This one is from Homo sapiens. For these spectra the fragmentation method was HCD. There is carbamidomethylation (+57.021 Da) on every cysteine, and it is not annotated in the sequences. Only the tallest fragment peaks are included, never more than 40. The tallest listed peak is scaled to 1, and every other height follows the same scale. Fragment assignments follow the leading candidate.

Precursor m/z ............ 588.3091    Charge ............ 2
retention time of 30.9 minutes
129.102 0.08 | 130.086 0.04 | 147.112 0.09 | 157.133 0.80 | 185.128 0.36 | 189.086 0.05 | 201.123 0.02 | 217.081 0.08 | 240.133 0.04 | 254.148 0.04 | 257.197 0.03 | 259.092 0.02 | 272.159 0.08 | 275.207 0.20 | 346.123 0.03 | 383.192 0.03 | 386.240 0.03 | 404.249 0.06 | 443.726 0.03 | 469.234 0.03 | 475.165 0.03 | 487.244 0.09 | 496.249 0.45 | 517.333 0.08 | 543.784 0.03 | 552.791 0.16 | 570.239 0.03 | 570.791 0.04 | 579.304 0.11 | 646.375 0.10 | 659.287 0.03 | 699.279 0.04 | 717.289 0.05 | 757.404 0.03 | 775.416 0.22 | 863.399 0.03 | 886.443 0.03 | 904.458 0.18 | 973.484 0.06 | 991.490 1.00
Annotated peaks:
- 147.112: y1+ +K
- 275.207: y2+ +K
- 404.249: y3+ +E
- 517.333: y4+ +L
- 646.375: y5+ +E
- 775.416: y6+ +E
- 904.458: y7+ +E
- 991.490: y8+ +S
- 496.249: y8++
- 552.791: y9++ +L
- 185.128: b2+ +AL
- 272.159: b3+ +S
- 659.287: b6+ +EEE
- 129.102: y1-H2O+
- 130.086: y1-NH3+
- 257.197: y2-H2O+
- 386.240: y3-H2O+
- 757.404: y6-H2O+
- 886.443: y7-H2O+
- 443.726: y7-H2O++
- 973.484: y8-H2O+
- 487.244: y8-H2O++
- 543.784: y9-H2O++
- 254.148: b3-H2O+
- 383.192: b4-H2O+
- 157.133: a2+
- 579.304: precursor-H2O++
- 189.086: internal SE-CO
- 201.123: internal LS
- 217.081: internal SE
- 259.092: internal EE
- 346.123: internal SEE
- 475.165: internal SEEE
Putative peptide: ALSEEELEKK (confidence 0.99)
Mods: none; Explained intensity: 95%; Bonds covered: 9 of 9; Organism: Homo sapiens; Stretches of unproven order: none